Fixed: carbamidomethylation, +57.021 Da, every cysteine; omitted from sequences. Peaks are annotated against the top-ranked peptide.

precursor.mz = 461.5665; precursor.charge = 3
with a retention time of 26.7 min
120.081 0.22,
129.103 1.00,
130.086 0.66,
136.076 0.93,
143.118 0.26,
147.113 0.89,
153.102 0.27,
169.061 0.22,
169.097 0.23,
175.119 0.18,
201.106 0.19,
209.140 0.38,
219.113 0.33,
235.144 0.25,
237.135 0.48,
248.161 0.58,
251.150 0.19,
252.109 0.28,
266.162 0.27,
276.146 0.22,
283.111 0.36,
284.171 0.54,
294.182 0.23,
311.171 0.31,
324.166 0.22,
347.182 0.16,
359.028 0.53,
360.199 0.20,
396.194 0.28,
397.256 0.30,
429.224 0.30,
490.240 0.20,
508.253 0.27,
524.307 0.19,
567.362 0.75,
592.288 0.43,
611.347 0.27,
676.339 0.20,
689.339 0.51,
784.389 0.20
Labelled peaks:
175.119	y(1) +R
360.199	y(4) +AGG
592.288	y(6) +MT
689.339	y(7) +P
237.135	b(2) +HV
324.166	b(3) +S
508.253	b(5) +PS
429.224	y(9)-H2O^2
490.240	b(5)-H2O
676.339	b(7)-H2O
209.140	a(2)
Match: HVSPSVSPMTAGGR
Posterior probability: 0.99
Modified residues: none | Precursor error: +0.3 ppm | Matched intensity: 23% | Observed mass: 1381.678 Da

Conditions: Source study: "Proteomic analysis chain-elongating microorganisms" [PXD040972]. Cell pellets lysed by bead beating in TEAB/NaDOC/B-PER, TCA precipitation, reduction, alkylation, trypsin digestion, HLB SPE; nanoLC C18 (EASY-nLC 1200) with Q Exactive Plus Orbitrap, DDA top 10, label-free quantification. Conditions of this sample: organism: Clostridium kluyveri-dominated enrichment culture; material: cell pellet; medium: mineral medium. The digestion used trypsin. Frag. method: HCD.